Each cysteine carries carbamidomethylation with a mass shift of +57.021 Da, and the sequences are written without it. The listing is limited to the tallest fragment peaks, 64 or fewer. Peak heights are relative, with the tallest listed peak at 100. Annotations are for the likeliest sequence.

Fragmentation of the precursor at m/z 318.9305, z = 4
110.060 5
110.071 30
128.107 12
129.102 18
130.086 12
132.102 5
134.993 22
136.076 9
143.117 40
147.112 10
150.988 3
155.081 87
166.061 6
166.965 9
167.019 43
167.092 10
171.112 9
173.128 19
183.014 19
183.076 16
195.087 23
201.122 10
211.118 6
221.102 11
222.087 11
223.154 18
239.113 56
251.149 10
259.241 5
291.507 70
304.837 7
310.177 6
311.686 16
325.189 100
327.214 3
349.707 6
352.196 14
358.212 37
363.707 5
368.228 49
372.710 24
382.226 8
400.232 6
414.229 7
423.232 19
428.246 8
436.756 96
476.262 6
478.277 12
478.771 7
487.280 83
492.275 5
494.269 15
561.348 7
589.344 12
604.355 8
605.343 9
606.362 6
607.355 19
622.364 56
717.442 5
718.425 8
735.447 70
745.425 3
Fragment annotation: imm(H) 110.071; y1-H2O+ 129.102; y1-NH3+ 130.086; imm(Y) 136.076; internal AV-CO 143.117; y1+ 147.112; internal AV 171.112; internal VT-CO 173.128; b2-H2O+ 183.076; internal VT 201.122; internal TH-CO 211.118; internal TH-H2O 221.102; internal HI-CO 223.154; internal TH 239.113; internal HI 251.149; y7+++ 291.507; y2+ 310.177; y5++ 311.686; y8+++ 325.189; internal IGR 327.214; internal THI 352.196; y9+++ 358.212; y6++ 368.228; y7-NH3++ 428.246; y7++ 436.756; internal GRVY 476.262; y8-H2O++ 478.277; y8-NH3++ 478.771; y8++ 487.280; y5-NH3+ 605.343; y5+ 622.364; y6-NH3+ 718.425; y6+ 735.447
Putative peptide: EAVTHIGRVYK (confidence 99%)
Elemental formula: C57H93N17O16
Mass error: -4.5 ppm
Species: Homo sapiens

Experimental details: The sample was taken from Homo sapiens. Proteins were subjected to digestion with trypsin. Ions fragmented via HCD.